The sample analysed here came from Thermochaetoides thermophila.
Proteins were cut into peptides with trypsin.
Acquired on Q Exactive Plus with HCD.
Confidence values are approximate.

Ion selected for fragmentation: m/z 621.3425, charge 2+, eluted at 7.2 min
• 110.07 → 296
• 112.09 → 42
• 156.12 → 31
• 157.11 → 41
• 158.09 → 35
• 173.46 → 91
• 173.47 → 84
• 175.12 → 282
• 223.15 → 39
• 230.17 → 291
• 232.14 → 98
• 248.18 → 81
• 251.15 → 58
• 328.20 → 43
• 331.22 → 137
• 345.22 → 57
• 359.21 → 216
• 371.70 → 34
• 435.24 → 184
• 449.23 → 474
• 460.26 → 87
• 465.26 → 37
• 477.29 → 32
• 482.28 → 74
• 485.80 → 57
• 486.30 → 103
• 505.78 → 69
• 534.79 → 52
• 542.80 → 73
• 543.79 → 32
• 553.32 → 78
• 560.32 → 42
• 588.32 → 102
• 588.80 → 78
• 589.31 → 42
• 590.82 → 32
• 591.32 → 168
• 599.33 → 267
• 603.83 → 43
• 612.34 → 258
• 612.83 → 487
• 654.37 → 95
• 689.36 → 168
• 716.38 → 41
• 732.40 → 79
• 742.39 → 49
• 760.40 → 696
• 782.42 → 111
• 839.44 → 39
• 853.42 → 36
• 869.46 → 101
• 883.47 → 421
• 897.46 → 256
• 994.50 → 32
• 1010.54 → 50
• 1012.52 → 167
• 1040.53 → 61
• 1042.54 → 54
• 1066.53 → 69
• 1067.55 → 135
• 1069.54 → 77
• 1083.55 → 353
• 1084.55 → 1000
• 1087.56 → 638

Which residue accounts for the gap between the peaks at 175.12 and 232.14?
Gap 57.02: glycine (G), residue mass 57.02.

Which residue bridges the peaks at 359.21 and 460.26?
The observed gap, 101.05, agrees with the residue mass of threonine (T), 101.05.

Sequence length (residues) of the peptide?
It has 9 residues.

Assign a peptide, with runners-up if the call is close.
[+229.1629]-ETQTAHIGR
Assignment confidence: confident
Competing matches: none

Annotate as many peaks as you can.
175.12: y1
232.14: y2
345.22: y3
482.28: y4
553.32: y5
654.37: y6
782.42: y7
883.47: y8
359.21: b1
460.26: b2
588.32: b3
689.36: b4
760.40: b5
897.46: b6
449.23: b6++
1010.54: b7
505.78: b7++
1067.55: b8
157.11: y1-H2O
158.09: y1-NH3
328.20: y3-NH3
465.26: y4-NH3
742.39: b5-H2O
331.22: a1
560.32: a3
732.40: a5
869.46: a6
612.34: parent-H2O++
612.83: parent-NH3++
223.15: int. HI-CO
251.15: int. HI
110.07: Imm-H
112.09: Imm-R-NH3
230.17: whole tag

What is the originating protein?
Uncharacterized protein (CTHT_0053670, G0SBI2, Chaetomium thermophilum), residues 71 to 79.

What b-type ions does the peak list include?
b1, b2, b3, b4, b5, b6, b7 and b8.

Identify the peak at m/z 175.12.
The ion y1 gives the peak at m/z 175.12; it corresponds to the last residue (R), charge 1+.